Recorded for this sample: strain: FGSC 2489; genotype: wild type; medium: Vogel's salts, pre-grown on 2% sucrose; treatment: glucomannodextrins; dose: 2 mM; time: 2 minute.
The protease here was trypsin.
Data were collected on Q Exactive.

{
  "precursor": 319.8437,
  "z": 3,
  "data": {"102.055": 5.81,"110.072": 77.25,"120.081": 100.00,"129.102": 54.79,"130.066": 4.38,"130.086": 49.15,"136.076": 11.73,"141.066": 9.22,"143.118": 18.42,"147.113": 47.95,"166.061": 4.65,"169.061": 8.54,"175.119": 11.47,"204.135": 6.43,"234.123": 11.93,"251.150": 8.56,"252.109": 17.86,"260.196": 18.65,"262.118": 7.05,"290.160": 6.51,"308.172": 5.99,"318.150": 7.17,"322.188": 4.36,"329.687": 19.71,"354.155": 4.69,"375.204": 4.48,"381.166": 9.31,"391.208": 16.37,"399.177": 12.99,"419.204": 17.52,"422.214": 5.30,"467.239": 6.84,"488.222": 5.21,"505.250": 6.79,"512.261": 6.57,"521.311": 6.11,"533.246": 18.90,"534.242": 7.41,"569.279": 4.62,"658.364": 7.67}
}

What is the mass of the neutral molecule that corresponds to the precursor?
956.509 Da, i.e. (m/z − 1.00728) × 3.

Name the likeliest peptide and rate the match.
#1 EGLHNFLK (secure)

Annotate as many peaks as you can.
a(1) = 102.055 | imm. H = 110.072 | imm. F = 120.081 | y(1)-H2O = 129.102 | y(1)-NH3 = 130.086 | y(1) = 147.113 | b(2)-H2O = 169.061 | y(3)²⁺ = 204.135 | internal NF-CO = 234.123 | internal LH = 251.150 | internal HN = 252.109 | y(2) = 260.196 | internal NF = 262.118 | internal GLH = 308.172 | y(5)²⁺ = 329.687 | internal NFL = 375.204 | internal HNF = 399.177 | b(4)-H2O = 419.204 | internal GLHN = 422.214 | internal LHNF = 512.261 | y(4) = 521.311 | b(5)-H2O = 533.246 | y(5) = 658.364

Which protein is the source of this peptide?
DNA-directed RNA polymerases I and III subunit RPAC1 (NCU02533, Q7SHT0), residues 134 to 141.

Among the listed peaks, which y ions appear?
y1, y2, y3, y4 and y5.

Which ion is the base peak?
At m/z 120.081: imm. F, corresponding to the immonium ion of phenylalanine.

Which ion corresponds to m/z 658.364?
The ion y(5) gives the peak at m/z 658.364; it corresponds to the last 5 residues (HNFLK), charge 1+.